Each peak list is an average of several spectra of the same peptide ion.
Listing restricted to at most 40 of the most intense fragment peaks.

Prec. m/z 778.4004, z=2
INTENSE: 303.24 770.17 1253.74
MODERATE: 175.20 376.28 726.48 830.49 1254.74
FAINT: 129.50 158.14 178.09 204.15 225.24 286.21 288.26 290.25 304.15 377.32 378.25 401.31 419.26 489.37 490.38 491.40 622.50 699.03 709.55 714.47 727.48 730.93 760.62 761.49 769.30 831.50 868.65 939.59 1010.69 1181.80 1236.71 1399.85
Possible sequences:
1. RLLNNDAAAAGADGAR (99%)
Modifications: none
Elemental formula: C62H106N24O23
Stretches of unproven order: L2-D6, A12-D13, G14-A15
Fragment annotation: 175.20 y1, 303.24 y3, 489.37 y5, 830.49 y10, 1399.85 y15, 726.48 b6, 868.65 b8, 939.59 b9, 1010.69 b10, 1253.74 b13, 158.14 y1-17, 286.21 y3-17, 401.31 y4-17, 709.55 b6-17, 1236.71 b13-17, 769.30 p-18^2, 727.48 b6 M+1, 831.50 y10 M+1, 1254.74 b13 M+1

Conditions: Derived from Zea mays. Fragmentation type: HCD. MS2 resolution: low (0.5 m/z tolerance).